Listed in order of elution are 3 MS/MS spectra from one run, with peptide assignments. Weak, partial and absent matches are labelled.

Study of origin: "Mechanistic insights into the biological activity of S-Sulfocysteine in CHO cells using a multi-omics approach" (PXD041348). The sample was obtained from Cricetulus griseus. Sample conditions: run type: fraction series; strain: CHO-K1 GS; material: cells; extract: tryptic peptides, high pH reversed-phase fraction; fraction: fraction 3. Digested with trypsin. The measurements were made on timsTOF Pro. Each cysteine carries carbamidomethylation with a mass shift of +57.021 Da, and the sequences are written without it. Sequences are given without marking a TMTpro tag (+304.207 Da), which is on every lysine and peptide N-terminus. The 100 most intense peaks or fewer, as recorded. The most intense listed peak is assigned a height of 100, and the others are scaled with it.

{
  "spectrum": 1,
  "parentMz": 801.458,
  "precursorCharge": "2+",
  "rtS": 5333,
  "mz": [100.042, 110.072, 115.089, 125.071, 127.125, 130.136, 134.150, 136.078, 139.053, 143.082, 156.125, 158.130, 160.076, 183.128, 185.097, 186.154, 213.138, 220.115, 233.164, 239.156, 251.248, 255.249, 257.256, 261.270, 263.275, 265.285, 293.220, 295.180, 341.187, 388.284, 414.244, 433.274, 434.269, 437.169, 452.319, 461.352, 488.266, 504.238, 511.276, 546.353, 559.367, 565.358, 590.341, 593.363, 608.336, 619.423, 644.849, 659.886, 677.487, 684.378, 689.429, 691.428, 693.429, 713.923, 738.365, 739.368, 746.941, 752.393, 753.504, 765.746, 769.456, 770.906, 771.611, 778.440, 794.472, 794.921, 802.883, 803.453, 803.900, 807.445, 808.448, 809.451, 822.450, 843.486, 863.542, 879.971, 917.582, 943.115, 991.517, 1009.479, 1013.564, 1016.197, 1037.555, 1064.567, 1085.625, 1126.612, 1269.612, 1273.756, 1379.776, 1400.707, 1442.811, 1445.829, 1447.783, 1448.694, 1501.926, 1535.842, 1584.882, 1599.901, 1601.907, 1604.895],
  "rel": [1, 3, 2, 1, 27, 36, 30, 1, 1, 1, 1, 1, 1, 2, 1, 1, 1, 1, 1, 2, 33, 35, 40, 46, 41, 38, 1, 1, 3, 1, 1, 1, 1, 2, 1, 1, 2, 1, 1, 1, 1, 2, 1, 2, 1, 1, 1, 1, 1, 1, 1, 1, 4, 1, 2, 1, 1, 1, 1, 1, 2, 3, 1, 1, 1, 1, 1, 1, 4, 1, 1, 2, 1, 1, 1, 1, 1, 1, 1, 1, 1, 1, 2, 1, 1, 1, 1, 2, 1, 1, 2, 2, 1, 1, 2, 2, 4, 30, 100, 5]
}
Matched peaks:
y2 565.358
y4 794.472
b1 433.274
b2 546.353
b3 693.429
b6 1037.555
precursor 1601.907
tag reporter 127.125
tag reporter 130.136
tag reporter 134.150
Call: QLFDTQNK
Match confidence: 45%
Not ruled out: anything else (confidence 55%)

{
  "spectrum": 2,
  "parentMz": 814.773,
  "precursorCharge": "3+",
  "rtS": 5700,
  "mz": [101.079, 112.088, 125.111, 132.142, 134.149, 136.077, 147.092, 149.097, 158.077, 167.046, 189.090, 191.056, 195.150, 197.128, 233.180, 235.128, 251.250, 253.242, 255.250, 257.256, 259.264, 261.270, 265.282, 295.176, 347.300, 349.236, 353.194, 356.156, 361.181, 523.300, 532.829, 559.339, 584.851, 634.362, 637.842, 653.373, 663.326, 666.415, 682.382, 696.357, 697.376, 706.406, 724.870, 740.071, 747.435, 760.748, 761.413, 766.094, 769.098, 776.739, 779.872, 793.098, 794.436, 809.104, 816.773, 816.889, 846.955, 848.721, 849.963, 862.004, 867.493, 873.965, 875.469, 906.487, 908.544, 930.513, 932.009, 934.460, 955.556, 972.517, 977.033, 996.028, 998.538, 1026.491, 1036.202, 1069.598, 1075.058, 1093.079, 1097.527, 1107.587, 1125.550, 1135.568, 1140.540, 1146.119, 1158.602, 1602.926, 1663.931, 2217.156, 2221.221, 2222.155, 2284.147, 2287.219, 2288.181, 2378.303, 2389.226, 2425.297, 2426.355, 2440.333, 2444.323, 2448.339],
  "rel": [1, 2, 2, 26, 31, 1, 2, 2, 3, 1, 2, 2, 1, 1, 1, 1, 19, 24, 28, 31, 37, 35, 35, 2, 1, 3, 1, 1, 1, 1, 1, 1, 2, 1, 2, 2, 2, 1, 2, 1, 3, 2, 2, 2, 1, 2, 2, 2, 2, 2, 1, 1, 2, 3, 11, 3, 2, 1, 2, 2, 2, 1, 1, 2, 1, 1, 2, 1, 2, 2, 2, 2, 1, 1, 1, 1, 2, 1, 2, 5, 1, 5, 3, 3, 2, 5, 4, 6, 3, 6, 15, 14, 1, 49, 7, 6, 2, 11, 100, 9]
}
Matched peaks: -
Call: none found

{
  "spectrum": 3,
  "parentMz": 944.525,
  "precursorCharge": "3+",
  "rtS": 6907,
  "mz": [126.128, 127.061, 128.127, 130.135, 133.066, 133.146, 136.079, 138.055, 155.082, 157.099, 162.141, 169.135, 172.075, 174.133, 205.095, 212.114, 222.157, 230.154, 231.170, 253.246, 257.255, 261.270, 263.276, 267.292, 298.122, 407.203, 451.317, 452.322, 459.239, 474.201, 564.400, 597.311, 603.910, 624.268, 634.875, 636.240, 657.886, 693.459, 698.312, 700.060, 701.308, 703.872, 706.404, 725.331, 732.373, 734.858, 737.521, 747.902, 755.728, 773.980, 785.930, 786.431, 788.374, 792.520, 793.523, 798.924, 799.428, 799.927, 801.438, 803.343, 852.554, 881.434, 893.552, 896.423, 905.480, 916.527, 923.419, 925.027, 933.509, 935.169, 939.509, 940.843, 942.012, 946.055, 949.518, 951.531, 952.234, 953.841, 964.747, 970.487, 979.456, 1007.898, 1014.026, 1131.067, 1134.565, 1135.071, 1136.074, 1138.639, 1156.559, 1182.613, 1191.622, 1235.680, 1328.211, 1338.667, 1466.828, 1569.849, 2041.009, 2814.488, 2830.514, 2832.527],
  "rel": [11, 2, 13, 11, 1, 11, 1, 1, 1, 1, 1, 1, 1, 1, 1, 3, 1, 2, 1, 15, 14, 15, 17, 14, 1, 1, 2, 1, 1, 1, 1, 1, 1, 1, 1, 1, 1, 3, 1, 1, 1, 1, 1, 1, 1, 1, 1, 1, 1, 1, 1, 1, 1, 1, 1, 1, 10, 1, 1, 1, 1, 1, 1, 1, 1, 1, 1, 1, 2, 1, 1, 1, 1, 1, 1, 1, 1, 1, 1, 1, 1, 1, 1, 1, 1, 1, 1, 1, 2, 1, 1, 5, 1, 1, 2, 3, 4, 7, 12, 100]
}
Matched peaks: -
Call: not identified